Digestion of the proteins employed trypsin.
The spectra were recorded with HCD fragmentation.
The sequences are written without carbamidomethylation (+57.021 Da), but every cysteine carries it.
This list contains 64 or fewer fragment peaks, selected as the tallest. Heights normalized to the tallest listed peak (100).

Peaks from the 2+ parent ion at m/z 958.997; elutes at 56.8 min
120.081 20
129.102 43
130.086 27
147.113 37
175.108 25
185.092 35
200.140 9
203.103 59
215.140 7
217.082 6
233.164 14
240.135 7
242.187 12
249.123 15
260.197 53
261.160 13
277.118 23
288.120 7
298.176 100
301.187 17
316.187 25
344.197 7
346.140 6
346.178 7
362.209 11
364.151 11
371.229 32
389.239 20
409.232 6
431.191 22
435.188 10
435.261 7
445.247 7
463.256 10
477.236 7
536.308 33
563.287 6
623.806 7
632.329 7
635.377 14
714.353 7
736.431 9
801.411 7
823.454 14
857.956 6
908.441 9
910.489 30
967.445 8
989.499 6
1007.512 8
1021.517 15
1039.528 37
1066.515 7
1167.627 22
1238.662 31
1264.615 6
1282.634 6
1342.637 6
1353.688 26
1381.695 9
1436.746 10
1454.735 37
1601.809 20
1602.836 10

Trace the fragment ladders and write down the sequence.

The precursor sits at m/z 958.997 with charge 2+, so the neutral mass is 1915.979 Da.

y ions read from the C-terminal end; the starting point is water plus a proton (19.018):
y1 147.113: +128.095 = K
y2 260.197: +113.084 = L/I
y3 389.239: +129.042 = E
y4 536.308: +147.069 = F
y5 635.377: +99.069 = V
y6 736.431: +101.054 = T
y7 823.454: +87.023 = S
y8 910.489: +87.035 = S
y9 1039.528: +129.039 = E
y10 1167.627: +128.099 = K
y11 1238.662: +71.035 = A
y12 1353.688: +115.026 = D
y13 1454.735: +101.047 = T
y14 1601.809: +147.074 = F
How far from the last y ion to MH+? 315.18 = an unassigned stretch

b series, N-terminal residue first, counted from a proton (1.007):
b2 203.103: +202.096 = a gap that could be A + M, or T + T
b3 316.187: +113.084 = L/I
b4 463.256: +147.069 = F
b? 1007.512: +544.256 = an unassigned stretch
b? 1282.634: +275.122 = a gap that could be F + Q, or K + M(+15.99)
b? 1381.695: +99.061 = V

Together the steps give <202.096>LFTDAKESSTVFELK, with each open stretch written as its mass. Each L may be isoleucine.

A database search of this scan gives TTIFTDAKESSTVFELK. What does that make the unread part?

202.096 = TT (calculated 202.095)
Whole peptide: calculated 1915.978 Da, measured 1915.979.

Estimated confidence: 0.99
Fragment matches: 120.08 = imm(F); 129.10 = y1-H2O; 130.09 = y1-NH3; 147.11 = y1; 175.11 = a2; 185.09 = b2-H2O; 200.14 = int AK; 203.10 = b2; 215.14 = int TI; 217.08 = int TD; 233.16 = int IF-CO; 242.19 = y2-H2O; 249.12 = int FT; 260.20 = y2; 261.16 = int IF; 277.12 = int FE; 288.12 = int TDA; 298.18 = b3-H2O; 316.19 = b3; 344.20 = int TIF-H2O; 346.14 = int FTD-H2O; 362.21 = int TIF; 364.15 = int FTD; 371.23 = y3-H2O; 389.24 = y3; 435.19 = int FTDA; 435.26 = a4; 445.25 = b4-H2O; 463.26 = b4; 477.24 = int IFTD; 536.31 = y4; 635.38 = y5; 736.43 = y6; 801.41 = y14++; 823.45 = y7; 857.96 = y15++; 910.49 = y8; 989.50 = b9-H2O; 1007.51 = b9; 1021.52 = y9-H2O; 1039.53 = y9; 1167.63 = y10; 1238.66 = y11; 1264.62 = b12-H2O; 1282.63 = b12; 1353.69 = y12; 1381.70 = b13; 1436.75 = y13-H2O; 1454.74 = y13; 1601.81 = y14